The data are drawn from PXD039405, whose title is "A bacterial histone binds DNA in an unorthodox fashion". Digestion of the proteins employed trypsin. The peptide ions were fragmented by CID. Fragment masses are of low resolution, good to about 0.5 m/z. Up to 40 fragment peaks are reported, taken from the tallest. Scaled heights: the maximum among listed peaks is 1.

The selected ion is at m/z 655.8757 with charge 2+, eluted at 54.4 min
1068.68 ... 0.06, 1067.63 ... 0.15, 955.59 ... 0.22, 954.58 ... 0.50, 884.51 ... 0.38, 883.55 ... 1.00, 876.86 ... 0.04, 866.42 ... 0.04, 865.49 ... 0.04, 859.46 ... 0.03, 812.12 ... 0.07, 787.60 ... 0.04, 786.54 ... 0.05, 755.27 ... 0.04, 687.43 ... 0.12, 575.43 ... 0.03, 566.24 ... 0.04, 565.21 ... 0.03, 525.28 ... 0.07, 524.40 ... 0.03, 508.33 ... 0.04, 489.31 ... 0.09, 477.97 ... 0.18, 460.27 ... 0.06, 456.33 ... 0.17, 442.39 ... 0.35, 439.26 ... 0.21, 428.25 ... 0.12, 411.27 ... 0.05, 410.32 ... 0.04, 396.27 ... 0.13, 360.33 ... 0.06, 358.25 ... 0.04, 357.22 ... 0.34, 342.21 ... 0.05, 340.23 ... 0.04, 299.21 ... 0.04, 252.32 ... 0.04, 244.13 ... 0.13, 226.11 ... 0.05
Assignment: NEIAPVVVEGRK (99%)
Modifications: none
Elemental formula: C57H99N17O18
Calculated monoisotopic mass: 1309.7354 Da
Measured neutral mass: 1309.737 Da
Residues whose order the peaks leave open: N1-E2, G10-K12
Peak annotations: 226.11 is b(2)-H2O, 244.13 is b(2), 340.23 is b(3)-NH3, 342.21 is y(3)-H2O, 357.22 is b(3), 358.25 is b(3) 13C, 360.33 is y(3), 410.32 is b(4)-H2O, 411.27 is b(4)-NH3, 428.25 is b(4), 442.39 is y(8)^2+, 477.97 is y(9)^2+, 489.31 is y(4), 508.33 is b(5)-NH3, 525.28 is b(5), 687.43 is y(6), 786.54 is y(7), 865.49 is y(8)-H2O, 883.55 is y(8), 884.51 is y(8) 13C, 954.58 is y(9), 955.59 is y(9) 13C, 1067.63 is y(10), 1068.68 is y(10) 13C